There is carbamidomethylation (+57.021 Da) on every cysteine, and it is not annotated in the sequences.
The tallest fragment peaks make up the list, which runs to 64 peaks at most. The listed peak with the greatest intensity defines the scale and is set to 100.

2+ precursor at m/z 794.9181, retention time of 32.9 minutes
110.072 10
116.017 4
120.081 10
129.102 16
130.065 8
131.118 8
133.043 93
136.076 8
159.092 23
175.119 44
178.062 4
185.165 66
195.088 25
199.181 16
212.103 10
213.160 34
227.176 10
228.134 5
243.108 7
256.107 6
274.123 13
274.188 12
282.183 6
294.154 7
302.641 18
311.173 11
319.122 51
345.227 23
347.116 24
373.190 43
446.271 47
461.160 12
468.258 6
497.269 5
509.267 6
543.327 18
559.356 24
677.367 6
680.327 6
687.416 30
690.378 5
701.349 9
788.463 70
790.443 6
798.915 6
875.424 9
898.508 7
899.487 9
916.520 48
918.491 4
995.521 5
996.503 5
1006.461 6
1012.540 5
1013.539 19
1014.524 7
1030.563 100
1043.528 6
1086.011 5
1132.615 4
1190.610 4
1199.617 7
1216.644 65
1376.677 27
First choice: VLCWNQTQITAVR
Conf.: 99%
Modifications: only the fixed ones
Chemical formula: C69H113N21O20S
Monoisotopic mass: 1587.8191 Da
Mass error: +1.6 ppm
Backbone bonds with an ion: 11 of 12
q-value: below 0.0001
Protein match: Myoferlin (EmuJ_000825200, A0A068YBK7)
Precursor neutral mass: 1587.822 Da
Residues whose order the peaks leave open: V1-L2
Explained peaks:
mz,ion
175.12,y1
274.19,y2
345.23,y3
446.27,y4
559.36,y5
687.42,y6
788.46,y7
916.52,y8
1030.56,y9
1216.64,y10
1376.68,y11
213.16,b2
373.19,b3
898.51,y8-H2O
899.49,y8-NH3
1013.54,y9-NH3
1199.62,y10-NH3
680.33,y11-NH3++
185.17,a2
243.11,internal-NQ
274.12,internal-LC
319.12,internal-CW-CO
347.12,internal-CW
461.16,internal-CWN
133.04,imm C(cam)
159.09,imm W

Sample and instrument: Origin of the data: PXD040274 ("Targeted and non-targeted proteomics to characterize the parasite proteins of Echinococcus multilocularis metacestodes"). Derived from Echinococcus multilocularis. Sample details: material: metacestode vesicle tissue; method: nanoLC C18, Q Exactive, data-dependent label-free. The peptides result from digestion with trypsin. Fragmentation | HCD.